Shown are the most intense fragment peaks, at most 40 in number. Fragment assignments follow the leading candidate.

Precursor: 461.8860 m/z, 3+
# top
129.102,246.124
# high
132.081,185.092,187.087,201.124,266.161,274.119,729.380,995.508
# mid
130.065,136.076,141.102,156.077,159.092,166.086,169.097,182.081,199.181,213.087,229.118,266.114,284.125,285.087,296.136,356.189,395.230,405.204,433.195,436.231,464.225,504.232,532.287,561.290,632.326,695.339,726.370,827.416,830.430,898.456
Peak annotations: 166.086 -> y(1), 395.230 -> y(3), 532.287 -> y(4), 726.370 -> y(6), 827.416 -> y(7), 898.456 -> y(8), 995.508 -> y(9), 274.119 -> b(2), 405.204 -> y(7)-H2O^2, 246.124 -> a(2), 284.125 -> DPA internal, 296.136 -> TGH internal, 433.195 -> TGHH internal, 464.225 -> PATGH internal, 159.092 -> immonium W
Sequences that fit:
1. SWDPATGHHKTF, probability 99%
PTMs: none
Chemical formula: C63H86N18O18
Monoisotopic mass: 1382.6367 Da
Mass error: -0.4 ppm
Explained intensity: 38%
Cleavages seen: 8 of 11
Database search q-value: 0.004
Protein match: Poly(U)-binding-splicing factor rnp-6 (rnp-6, Q9N3S4)
Location: 134-145
Organism: Caenorhabditis elegans
Specificity: one end was not made by the enzyme
Residues the ladder does not order: S1-W2, G7-H8, K10-T11

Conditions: Species sampled: Caenorhabditis elegans. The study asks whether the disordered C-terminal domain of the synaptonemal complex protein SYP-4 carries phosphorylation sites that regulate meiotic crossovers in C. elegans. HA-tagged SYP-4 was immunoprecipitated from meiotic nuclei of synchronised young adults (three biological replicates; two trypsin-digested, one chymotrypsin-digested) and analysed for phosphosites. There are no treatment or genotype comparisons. Conditions of this sample: strain: syp-4::ha(ie29); gfp::cosa-1(meIs8); genotype: HA-tagged SYP-4, GFP-tagged COSA-1; material: meiotic nuclei from germline; time: young adult (48 hours after L1); medium: peptone-enriched nematode growth medium with E. coli OP50; treatment: bait: anti-HA antibody (SYP-4::HA); extract: anti-HA immunoprecipitation, in-gel digestion. The digestion used chymotrypsin.